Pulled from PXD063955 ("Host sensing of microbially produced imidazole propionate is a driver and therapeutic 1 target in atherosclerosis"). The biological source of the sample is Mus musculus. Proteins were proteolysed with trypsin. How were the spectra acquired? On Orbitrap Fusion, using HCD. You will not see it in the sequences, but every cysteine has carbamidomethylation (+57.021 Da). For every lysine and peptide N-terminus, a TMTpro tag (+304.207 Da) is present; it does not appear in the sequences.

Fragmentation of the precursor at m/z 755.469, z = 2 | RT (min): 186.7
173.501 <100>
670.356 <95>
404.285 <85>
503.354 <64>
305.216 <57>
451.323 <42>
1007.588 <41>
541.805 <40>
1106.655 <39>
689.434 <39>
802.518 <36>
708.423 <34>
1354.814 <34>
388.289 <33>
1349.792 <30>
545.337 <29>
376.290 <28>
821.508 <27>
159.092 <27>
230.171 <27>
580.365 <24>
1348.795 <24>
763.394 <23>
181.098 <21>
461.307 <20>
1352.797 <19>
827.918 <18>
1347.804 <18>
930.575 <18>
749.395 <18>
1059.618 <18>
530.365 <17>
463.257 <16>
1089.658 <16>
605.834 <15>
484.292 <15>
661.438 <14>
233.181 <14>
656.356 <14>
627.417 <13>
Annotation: 451.323: y1 | 580.365: y2 | 708.423: y3 | 821.508: y4 | 1007.588: y5 | 1106.655: y6 | 404.285: b1 | 503.354: b2 | 689.434: b3 | 802.518: b4 | 930.575: b5 | 1059.618: b6 | 376.290: a1 | 661.438: a3 | 159.092: W immonium | 305.216: tag ion
Proposed sequence: VVWLQEK, 0.99
Mods: only the fixed ones
Chemical formula: C59[13C]14H118N12[15N]4O17
Theoretical neutral mass: 1508.9212 Da
Share of listed intensity explained: 47%